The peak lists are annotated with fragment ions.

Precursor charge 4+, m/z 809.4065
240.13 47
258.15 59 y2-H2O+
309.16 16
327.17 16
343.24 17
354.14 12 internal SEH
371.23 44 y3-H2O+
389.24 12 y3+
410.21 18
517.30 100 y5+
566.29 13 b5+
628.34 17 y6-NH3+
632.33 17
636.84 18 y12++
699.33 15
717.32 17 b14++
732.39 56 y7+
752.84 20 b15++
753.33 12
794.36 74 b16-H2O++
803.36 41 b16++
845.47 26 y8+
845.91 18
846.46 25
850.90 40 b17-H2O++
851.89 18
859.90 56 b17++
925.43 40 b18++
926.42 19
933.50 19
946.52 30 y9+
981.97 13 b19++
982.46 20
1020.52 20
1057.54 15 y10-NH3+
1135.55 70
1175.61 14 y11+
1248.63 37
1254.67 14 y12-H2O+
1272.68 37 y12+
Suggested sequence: ISEHVEDAGVHSGDATLMLPTQTISQGAIEK
Conf.: 0.90
Could also be: nothing close
Theoretical neutral mass: 3233.5874 Da
Precursor error: +2.9 ppm
Share of listed intensity explained: 66%
Cleavages seen: 13 of 30
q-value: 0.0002
Protein match: Carbamoyl-phosphate synthase [ammonia], mitochondrial (Cps1, P07756)
Location: 1192-1222
Order not fixed by the main ion series: I1-V5, E6-D14, T21-Q22, S25-Q26, G27-A28, I29-K31

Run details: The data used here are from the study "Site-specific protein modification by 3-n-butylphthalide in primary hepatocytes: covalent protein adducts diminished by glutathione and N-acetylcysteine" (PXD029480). Species of origin: Rattus norvegicus. Digest: trypsin. Measurements were performed with Q Exactive HF-X as the instrument.